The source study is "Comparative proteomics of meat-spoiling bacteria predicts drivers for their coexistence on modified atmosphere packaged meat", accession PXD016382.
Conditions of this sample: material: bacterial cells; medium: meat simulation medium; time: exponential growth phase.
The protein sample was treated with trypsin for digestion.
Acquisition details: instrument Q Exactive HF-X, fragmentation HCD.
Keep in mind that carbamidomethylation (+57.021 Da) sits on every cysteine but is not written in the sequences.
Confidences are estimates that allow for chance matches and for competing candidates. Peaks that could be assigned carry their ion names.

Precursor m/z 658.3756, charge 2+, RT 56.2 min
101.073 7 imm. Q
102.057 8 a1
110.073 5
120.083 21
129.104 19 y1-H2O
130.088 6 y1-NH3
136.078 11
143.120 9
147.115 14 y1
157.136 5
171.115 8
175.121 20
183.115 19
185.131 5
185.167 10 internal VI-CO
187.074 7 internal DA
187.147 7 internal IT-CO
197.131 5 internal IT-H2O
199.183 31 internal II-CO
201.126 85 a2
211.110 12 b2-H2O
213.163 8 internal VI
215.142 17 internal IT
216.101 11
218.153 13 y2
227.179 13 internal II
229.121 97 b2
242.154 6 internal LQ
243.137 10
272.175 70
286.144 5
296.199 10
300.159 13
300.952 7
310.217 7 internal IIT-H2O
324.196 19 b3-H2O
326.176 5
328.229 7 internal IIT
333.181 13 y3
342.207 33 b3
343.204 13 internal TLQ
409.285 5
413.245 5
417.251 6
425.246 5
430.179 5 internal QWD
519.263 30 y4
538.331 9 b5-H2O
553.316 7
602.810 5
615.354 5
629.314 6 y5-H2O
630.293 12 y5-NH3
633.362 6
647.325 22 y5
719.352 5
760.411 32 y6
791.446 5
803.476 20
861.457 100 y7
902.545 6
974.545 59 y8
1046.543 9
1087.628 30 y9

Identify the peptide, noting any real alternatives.
EVIITLQWDAK
Match confidence: 99%
Runners-up: none
Looks chimeric with: IPDVM[+15.9949]FIVDPR [z=2] - y1 (175.121) | y2 (272.175) | b3 (326.176) | b4 (425.246) | b6 (719.352) | b9 (1046.543)